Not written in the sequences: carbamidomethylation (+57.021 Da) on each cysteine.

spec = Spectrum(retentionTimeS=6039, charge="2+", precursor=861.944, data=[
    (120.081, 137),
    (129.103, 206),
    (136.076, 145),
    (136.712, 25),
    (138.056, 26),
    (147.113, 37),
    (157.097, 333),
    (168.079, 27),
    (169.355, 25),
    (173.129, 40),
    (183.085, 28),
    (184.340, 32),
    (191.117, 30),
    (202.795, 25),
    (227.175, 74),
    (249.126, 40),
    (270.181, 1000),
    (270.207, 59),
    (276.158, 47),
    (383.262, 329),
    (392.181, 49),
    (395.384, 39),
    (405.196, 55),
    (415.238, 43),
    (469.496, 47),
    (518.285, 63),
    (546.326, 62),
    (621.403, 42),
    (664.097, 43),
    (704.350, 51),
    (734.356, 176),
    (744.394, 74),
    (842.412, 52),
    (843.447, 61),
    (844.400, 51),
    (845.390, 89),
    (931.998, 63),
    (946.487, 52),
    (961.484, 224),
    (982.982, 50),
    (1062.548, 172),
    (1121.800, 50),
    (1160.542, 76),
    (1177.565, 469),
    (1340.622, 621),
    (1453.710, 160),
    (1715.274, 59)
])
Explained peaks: 147.113 y1, 276.158 y2, 405.196 y3, 518.285 y4, 734.356 y6, 961.484 y8, 1062.548 y9, 1177.565 y10, 1340.622 y11, 1453.710 y12, 157.097 b1, 270.181 b2, 383.262 b3, 546.326 b4, 844.400 y7-H2O, 845.390 y7-NH3, 1160.542 y10-NH3, 744.394 b6-H2O, 843.447 b7-H2O, 129.103 a1, 227.175 int LL, 392.181 int LYD, 136.076 Y immonium
Peptide call: [+43.0058]-LLLYDTVQSELEEK (99%)
Modifications: carbamylation on the N-terminus | Chemical formula: C76H123N17O28 | Intensity explained: 81% | Backbone bonds with an ion: 11 of 13 | From protein: Breast cancer metastasis-suppressor 1-like protein (BRMS1L, Q5PSV4) | Organism: Homo sapiens | Measured neutral mass: 1721.873 Da | Residues the ladder does not order: V7-Q8, S9-E10

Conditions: Sample origin: Homo sapiens. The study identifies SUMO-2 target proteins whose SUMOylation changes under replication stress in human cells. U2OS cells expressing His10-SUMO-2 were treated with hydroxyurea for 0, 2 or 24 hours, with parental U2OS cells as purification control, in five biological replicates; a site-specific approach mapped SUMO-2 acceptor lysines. Sample details: strain: U2OS; treatment: hydroxyurea; time: 2 h; extract: His10-SUMO-2 conjugate purification (denaturing). For digestion, trypsin was used. Precursors were fragmented using HCD.